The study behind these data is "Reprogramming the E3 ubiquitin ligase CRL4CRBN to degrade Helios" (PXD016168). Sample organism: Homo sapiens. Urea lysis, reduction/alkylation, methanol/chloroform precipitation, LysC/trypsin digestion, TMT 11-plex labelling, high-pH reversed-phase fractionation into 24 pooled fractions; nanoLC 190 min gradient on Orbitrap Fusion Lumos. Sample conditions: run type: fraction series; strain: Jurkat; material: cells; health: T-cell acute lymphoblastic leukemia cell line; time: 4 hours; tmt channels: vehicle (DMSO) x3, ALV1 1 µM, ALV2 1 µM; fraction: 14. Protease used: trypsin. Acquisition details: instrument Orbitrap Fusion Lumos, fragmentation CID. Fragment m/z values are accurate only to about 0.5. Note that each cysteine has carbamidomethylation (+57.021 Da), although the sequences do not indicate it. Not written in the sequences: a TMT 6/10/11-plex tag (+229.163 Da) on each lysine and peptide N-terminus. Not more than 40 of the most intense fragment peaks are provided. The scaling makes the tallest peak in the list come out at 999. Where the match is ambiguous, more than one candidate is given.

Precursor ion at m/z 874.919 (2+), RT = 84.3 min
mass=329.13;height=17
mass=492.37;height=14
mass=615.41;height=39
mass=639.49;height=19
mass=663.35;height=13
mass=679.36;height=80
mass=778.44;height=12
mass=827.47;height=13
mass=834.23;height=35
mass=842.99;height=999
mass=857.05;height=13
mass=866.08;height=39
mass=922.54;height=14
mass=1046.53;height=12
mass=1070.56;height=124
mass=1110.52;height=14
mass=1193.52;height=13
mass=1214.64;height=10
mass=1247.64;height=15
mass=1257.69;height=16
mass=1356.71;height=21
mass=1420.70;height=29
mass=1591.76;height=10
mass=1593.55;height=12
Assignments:
1070.56: b(7)
679.36: y(6)
866.08: p-H2O(2+)
1420.70: y(12)
492.37: b(2)
827.47: b(5)
1214.64: b(9)
Candidate: VYFGMQDGSVNM(+15.99)R
P(correct): 0.99
Matched intensity: 20% | Backbone bonds with an ion: 5 of 12 | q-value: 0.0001 | From protein: Ribose-5-phosphate isomerase (RPIA, P49247) | Taxon: Homo sapiens | Measured neutral mass: 1747.823 Da